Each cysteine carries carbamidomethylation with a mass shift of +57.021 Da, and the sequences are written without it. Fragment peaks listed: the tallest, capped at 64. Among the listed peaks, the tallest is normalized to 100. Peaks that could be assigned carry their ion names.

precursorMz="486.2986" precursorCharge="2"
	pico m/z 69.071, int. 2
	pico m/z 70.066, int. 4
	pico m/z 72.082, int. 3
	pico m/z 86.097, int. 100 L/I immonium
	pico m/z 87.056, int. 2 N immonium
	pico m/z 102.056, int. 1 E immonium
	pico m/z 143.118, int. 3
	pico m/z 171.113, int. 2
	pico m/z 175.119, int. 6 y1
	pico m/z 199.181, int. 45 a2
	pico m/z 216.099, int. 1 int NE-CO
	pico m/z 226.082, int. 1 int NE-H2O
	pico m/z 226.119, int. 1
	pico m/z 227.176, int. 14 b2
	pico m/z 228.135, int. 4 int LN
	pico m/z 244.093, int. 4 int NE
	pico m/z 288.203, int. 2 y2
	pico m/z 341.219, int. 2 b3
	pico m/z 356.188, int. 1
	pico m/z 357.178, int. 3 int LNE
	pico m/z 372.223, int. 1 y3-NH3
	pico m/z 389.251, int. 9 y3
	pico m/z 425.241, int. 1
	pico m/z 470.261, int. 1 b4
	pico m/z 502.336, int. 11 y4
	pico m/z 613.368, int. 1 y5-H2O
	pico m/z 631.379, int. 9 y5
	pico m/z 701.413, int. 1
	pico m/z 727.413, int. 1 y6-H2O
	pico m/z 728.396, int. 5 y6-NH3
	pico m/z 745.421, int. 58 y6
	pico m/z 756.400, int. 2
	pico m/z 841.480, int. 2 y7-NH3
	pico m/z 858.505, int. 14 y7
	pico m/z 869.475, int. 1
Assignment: ILNEITLR (almost certain)
Mods: none; Chemical formula: C43H78N12O13; Calculated monoisotopic mass: 970.5811 Da; Intensity explained: 93%; Backbone bonds with an ion: 7 of 7; Protein's organism: Photorhabdus laumondii; Observed mass: 970.583 Da

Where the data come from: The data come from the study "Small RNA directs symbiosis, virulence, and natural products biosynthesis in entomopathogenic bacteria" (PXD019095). Source species: Photorhabdus laumondii. Proteins were cut into peptides with trypsin. Acquired on Q Exactive.